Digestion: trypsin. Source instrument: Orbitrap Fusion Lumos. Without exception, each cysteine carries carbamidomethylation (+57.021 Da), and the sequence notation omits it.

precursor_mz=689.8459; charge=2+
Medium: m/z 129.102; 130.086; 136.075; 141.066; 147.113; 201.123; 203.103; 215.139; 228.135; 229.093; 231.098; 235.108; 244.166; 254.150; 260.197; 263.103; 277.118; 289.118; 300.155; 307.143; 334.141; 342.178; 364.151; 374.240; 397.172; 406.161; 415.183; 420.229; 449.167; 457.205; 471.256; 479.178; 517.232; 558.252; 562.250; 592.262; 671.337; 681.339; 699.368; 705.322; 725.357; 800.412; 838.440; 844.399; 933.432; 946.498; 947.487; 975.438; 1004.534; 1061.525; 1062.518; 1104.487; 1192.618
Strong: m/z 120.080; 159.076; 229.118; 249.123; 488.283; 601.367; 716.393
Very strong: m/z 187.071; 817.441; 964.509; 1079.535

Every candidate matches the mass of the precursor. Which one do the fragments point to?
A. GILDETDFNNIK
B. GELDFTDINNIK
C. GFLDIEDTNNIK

B, which is GELDFTDINNIK. b and y ions that find a matching peak: 4 for A, 14 for B and 6 for C.

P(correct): 0.99
Fragment annotation: imm. F (120.080), y1-H2O (129.102), y1-NH3 (130.086), y1 (147.113), a2 (159.076), b2 (187.071), LD-CO internal (201.123), IN internal (228.135), NN internal (229.093), LD internal (229.118), DF-CO internal (235.108), FT internal (249.123), y2 (260.197), DF internal (263.103), b3 (300.155), INN internal (342.178), DFT internal (364.151), y3 (374.240), b4-H2O (397.172), b4 (415.183), DINN internal (457.205), y4-NH3 (471.256), DFTD internal (479.178), y4 (488.283), b5 (562.250), y5 (601.367), prec-NH3++ (681.339), y6-NH3 (699.368), y6 (716.393), y7-NH3 (800.412), y7 (817.441), y8-H2O (946.498), y8-NH3 (947.487), y8 (964.509), y9-H2O (1061.525), y9-NH3 (1062.518), y9 (1079.535), y10 (1192.618)
Probably co-isolated: FEEMYFNLCK [z=2] - b2 (277.118), y2 (307.143), b3 (406.161), y3 (420.229), y6 (844.399), y7 (975.438), y8 (1104.487)